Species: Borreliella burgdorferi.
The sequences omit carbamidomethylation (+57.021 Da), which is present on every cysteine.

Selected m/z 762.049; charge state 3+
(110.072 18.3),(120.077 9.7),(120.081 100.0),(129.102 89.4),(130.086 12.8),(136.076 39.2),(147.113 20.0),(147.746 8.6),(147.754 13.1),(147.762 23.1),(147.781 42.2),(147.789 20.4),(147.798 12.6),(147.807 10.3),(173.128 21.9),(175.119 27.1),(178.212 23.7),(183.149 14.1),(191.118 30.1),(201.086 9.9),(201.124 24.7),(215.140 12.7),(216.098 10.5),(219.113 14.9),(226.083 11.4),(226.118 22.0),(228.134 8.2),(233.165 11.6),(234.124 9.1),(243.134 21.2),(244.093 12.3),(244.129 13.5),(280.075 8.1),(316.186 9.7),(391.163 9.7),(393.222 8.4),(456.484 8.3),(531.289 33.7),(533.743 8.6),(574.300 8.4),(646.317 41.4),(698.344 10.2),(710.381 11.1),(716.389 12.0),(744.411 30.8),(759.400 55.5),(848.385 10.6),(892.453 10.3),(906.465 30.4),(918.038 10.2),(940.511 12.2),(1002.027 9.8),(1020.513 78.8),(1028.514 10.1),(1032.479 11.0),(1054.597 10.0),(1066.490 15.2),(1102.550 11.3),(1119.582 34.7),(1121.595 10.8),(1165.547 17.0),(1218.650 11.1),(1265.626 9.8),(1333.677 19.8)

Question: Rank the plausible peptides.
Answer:
#1 FANETIM[Oxidation]KDVVNFLDNLER (confidence 99%)

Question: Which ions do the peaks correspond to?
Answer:
* 120.081 = imm F
* 175.119 = y1
* 191.118 = a2
* 215.140 = int TI
* 216.098 = int NE-CO
* 219.113 = b2
* 226.083 = int NE-H2O
* 228.134 = int NL
* 243.134 = int LE
* 244.093 = int NE
* 244.129 = int KD
* 391.163 = int M[Oxidation]KD
* 531.289 = y4
* 533.743 = b9 2+
* 646.317 = y5
* 759.400 = y6
* 906.465 = y7
* 1020.513 = y8
* 1066.490 = b9
* 1102.550 = y9-NH3
* 1119.582 = y9
* 1165.547 = b10
* 1218.650 = y10
* 1333.677 = y11

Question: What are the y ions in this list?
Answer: y1, y4, y5, y6, y7, y8, y9, y10 and y11.

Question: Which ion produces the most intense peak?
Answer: The m/z 120.081 peak is imm F, meaning the immonium ion of phenylalanine.

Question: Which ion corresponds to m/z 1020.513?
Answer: The m/z 1020.513 peak is y8, meaning the last 8 residues (NFLDNLER), charge 1+.